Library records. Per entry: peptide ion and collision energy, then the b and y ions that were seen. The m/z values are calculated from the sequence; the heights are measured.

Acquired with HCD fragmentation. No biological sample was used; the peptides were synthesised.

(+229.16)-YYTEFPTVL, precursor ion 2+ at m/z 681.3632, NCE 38
BEGIN PEAKS
132.102,0.050 = y1
231.170,0.100 = y2
393.234,0.130 = b1
429.271,0.060 = y4
556.297,0.120 = b2
657.345,0.160 = b3
786.387,1.000 = b4
933.456,0.620 = b5
1030.508,0.020 = b6
1131.556,0.060 = b7
END PEAKS

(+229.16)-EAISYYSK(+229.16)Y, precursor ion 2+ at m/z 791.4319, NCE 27
BEGIN PEAKS
359.213,0.520 = b1
430.250,0.550 = b2
539.339,0.130 = y2
543.334,0.710 = b3
626.371,0.400 = y3
630.366,0.320 = b4
700.895,0.670 = b8 2+
789.434,0.470 = y4
793.429,0.340 = b5
952.498,0.380 = y5
956.493,0.310 = b6
1039.530,1.000 = y6
1043.525,0.160 = b7
1152.614,0.380 = y7
1223.651,0.580 = y8
END PEAKS

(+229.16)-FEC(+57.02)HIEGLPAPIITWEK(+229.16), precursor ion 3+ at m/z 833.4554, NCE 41
BEGIN PEAKS
376.276,0.530 = y1
377.239,0.090 = b1
402.189,1.000 = b4 2+
458.731,0.190 = b5 2+
505.318,0.400 = y2
506.281,0.280 = b2
523.252,0.260 = b6 2+
551.763,0.610 = b7 2+
608.305,0.070 = b8 2+
656.831,0.010 = b9 2+
666.312,0.630 = b3
691.398,0.290 = y3
792.445,0.340 = y4
803.371,0.480 = b4
905.529,0.150 = y5
916.455,0.080 = b5
1045.497,0.070 = b6
1102.519,0.100 = b7
1115.666,0.070 = y7
1186.703,0.020 = y8
1215.603,0.040 = b8
1283.756,0.020 = y9
END PEAKS